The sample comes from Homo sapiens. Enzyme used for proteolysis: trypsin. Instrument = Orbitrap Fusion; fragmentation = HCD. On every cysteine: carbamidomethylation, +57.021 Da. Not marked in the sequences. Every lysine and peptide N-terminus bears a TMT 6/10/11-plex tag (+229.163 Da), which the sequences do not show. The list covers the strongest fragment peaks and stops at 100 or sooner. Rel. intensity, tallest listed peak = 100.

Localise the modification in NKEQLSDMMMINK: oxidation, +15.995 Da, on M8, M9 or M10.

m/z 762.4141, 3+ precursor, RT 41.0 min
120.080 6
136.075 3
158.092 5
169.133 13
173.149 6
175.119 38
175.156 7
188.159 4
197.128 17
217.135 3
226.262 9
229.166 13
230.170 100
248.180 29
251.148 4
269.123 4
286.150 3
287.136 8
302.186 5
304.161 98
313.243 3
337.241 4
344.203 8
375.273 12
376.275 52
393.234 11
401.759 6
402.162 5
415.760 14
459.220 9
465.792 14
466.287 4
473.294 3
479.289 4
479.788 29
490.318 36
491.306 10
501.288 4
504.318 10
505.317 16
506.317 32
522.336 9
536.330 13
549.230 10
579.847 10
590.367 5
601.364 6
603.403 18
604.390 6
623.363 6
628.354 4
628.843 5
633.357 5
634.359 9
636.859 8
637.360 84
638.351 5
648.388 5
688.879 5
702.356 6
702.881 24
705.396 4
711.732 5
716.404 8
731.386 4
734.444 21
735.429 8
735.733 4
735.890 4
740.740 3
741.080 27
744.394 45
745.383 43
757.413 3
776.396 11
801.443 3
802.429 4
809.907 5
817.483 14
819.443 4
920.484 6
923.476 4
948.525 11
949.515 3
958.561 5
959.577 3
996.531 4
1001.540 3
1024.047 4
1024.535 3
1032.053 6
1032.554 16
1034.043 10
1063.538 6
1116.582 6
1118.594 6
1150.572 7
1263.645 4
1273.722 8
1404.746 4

Judged by b8 2+ at 702.881 and b8 at 1404.746, the fit is to M9 and not to M8. Placement on M9 fits y4 at 734.444 and b9 2+ at 776.396; placement on M10 does not. With the modification at M9, the peptide reads NKEQLSDMM(ox)MINK.

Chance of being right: 98%
Ions assigned:
| m/z | ion |
|---|---|
| 376.275 | y1 |
| 490.318 | y2 |
| 603.403 | y3 |
| 734.444 | y4 |
| 415.760 | b3 2+ |
| 958.561 | b4 |
| 479.788 | b4 2+ |
| 536.330 | b5 2+ |
| 579.847 | b6 2+ |
| 1273.722 | b7 |
| 637.360 | b7 2+ |
| 1404.746 | b8 |
| 702.881 | b8 2+ |
| 776.396 | b9 2+ |
| 473.294 | y2-NH3 |
| 817.483 | y5-CH4SO |
| 948.525 | y6-CH4SO |
| 1063.538 | y7-CH4SO |
| 1150.572 | y8-CH4SO |
| 628.354 | b7-H2O 2+ |
| 628.843 | b7-NH3 2+ |
| 741.080 | prec-CH4SO 3+ |
| 230.170 | cleaved tag |